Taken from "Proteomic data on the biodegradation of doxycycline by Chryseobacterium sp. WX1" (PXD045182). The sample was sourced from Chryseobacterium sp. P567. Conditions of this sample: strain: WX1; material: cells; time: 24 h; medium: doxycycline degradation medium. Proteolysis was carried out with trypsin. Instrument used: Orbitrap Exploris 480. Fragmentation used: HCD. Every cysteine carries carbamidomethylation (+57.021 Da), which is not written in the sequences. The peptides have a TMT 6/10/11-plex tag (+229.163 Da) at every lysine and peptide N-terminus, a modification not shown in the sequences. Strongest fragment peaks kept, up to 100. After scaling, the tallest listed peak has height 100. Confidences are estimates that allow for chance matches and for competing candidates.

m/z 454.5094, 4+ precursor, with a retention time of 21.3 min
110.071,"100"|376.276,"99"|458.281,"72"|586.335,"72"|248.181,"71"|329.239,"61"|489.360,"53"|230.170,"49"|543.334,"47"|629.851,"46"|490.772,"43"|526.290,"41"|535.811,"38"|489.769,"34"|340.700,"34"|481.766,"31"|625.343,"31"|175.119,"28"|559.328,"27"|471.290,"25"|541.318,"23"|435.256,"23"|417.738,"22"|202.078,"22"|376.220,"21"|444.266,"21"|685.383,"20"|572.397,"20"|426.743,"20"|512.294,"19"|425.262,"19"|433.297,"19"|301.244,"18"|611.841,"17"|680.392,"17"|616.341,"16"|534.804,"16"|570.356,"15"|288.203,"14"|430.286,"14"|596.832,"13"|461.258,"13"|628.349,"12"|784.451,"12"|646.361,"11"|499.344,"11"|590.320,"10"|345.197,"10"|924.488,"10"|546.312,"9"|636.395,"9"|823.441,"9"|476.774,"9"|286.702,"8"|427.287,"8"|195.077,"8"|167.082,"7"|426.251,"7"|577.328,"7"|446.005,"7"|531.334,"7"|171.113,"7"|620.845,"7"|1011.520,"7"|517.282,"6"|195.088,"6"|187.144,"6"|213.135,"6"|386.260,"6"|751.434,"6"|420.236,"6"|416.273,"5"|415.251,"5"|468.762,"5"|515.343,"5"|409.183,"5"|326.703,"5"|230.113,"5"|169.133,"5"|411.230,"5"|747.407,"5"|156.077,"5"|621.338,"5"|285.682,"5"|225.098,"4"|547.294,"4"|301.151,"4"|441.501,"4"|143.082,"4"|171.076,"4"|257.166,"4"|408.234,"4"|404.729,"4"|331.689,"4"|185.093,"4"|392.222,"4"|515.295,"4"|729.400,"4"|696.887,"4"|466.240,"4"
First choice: DVVHATQAQM(ox)LK, 99%
Formula: C73[13C]8H137N19[15N]2O23S
Error: -2.3 ppm
Cleavages seen: 11 of 11
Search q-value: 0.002
Observed mass: 1814.008 Da
Marked peaks:
mz,ion
110.071,Imm-H
230.170,cleaved tag
301.151,internal-ATQ
340.700,b4++
345.197,b1
376.220,b5++
376.276,y1
416.273,a2
417.738,b6-H2O++
426.251,b2-H2O
426.743,b6++
444.266,b2
481.766,b7-H2O++
489.360,y2
490.772,b7++
515.343,a3
517.282,b8-H2O++
526.290,b8++
543.334,b3
572.397,y3-CH4SO
590.320,b9++
636.395,y3
680.392,b4
751.434,b5